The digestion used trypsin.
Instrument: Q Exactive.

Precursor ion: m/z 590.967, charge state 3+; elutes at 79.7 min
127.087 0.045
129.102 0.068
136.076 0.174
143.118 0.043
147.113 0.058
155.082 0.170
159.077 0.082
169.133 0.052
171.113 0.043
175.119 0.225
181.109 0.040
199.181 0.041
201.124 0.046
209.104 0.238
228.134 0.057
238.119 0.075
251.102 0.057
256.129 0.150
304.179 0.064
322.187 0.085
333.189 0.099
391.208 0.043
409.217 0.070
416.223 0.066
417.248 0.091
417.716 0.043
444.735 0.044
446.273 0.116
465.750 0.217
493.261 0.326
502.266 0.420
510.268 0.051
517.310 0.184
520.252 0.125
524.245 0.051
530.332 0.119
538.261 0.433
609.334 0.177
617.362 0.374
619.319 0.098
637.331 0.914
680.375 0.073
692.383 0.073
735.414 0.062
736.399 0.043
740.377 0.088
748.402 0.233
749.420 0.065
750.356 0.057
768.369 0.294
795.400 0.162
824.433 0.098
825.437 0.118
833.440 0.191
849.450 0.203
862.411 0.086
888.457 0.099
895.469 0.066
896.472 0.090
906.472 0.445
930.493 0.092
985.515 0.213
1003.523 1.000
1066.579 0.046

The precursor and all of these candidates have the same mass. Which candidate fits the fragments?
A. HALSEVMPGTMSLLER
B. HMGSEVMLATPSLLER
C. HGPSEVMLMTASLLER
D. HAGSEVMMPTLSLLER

A fits best.

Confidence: very high, 99%
Explained peaks: {"y1": 175.119, "y3": 417.248, "y4": 530.332, "y5": 617.362, "y6": 748.402, "y7": 849.450, "y8": 906.472, "y9": 1003.523, "y9^2": 502.266, "b2": 209.104, "b3": 322.187, "b4": 409.217, "b5": 538.261, "b6": 637.331, "b7": 768.369, "y7-H2O^2": 416.223, "y8-H2O": 888.457, "y8-H2O^2": 444.735, "y9-H2O": 985.515, "y9-H2O^2": 493.261, "b3-H2O": 304.179, "b4-H2O": 391.208, "b5-H2O": 520.252, "b6-H2O": 619.319, "b7-H2O": 750.356, "a2": 181.109, "a5": 510.268, "a6": 609.334, "a7": 740.377, "int PG-CO": 127.087, "int PG": 155.082, "int GT": 159.077, "int LS": 201.124, "int PGT-H2O": 238.119, "int PGT": 256.129}